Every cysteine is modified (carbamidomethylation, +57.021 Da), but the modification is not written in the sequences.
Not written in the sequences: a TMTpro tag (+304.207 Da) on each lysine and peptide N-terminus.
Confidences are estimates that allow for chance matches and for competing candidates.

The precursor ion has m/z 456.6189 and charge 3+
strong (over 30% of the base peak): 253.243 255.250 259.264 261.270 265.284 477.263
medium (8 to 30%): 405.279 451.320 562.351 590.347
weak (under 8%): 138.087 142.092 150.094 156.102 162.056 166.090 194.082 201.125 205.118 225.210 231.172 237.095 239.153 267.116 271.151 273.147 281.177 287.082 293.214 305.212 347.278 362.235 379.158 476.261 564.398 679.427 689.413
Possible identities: {"GDIVDIK": "99%"}
Modified residues: only the fixed ones
Measured neutral mass: 1366.835 Da
Marked peaks:
305.212	cleaved tag
362.235	b1
451.320	y1
477.263	b2
562.351	a3
564.398	y2
590.347	b3
679.427	y3
689.413	b4

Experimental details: The sample is from Cricetulus griseus. Sample conditions: run type: fraction series; strain: CHO-K1 GS; material: cells; extract: tryptic peptides, high pH reversed-phase fraction; fraction: fraction 2. Protein cleavage by trypsin. Spectra were acquired on timsTOF Pro.